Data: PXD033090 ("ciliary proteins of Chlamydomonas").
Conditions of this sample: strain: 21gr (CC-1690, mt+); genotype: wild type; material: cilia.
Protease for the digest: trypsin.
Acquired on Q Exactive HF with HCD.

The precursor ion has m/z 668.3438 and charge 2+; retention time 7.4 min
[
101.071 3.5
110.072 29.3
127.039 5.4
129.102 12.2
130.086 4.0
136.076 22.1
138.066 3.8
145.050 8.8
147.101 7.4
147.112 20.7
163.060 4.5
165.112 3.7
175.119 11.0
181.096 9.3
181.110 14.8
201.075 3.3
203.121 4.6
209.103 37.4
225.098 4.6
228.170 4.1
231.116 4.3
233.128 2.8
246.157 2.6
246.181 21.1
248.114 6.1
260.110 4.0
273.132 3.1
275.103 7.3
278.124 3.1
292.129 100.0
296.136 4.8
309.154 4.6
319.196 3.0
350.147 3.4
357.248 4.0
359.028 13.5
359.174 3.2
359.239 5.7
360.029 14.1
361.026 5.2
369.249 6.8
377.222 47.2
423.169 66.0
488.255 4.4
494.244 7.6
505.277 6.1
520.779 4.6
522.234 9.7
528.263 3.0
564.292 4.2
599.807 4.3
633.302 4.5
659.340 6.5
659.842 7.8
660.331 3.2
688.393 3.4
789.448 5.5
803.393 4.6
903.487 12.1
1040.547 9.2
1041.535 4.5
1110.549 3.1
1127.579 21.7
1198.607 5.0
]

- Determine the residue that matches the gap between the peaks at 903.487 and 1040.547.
  The gap comes to 137.060. The residue that fits is histidine (H), residue mass 137.059.

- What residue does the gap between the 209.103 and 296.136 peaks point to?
  The interval measures 87.033 and matches serine (S), residue mass 87.032.

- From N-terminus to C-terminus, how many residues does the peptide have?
  The peptide is 12 residues long.

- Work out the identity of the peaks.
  [(175.119, "y1"), (359.239, "y3"), (688.393, "y6"), (789.448, "y7"), (903.487, "y8"), (1040.547, "y9"), (520.779, "y9++"), (1127.579, "y10"), (564.292, "y10++"), (1198.607, "y11"), (599.807, "y11++"), (209.103, "b2"), (296.136, "b3"), (1110.549, "y10-NH3"), (278.124, "b3-H2O"), (181.110, "a2"), (659.340, "precursor-H2O++"), (110.072, "immonium H"), (659.842, "precursor-H2O++ isotope")]

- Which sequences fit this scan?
  HASHNTSLEAIR
Assignment confidence: 99%

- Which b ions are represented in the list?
  b2 and b3.

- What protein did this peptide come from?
  Uncharacterized protein (CHLRE_02g091900v5, A0A2K3E1D8), residues 55 to 66.

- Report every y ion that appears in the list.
  y1, y3, y6, y7, y8, y9, y10 and y11.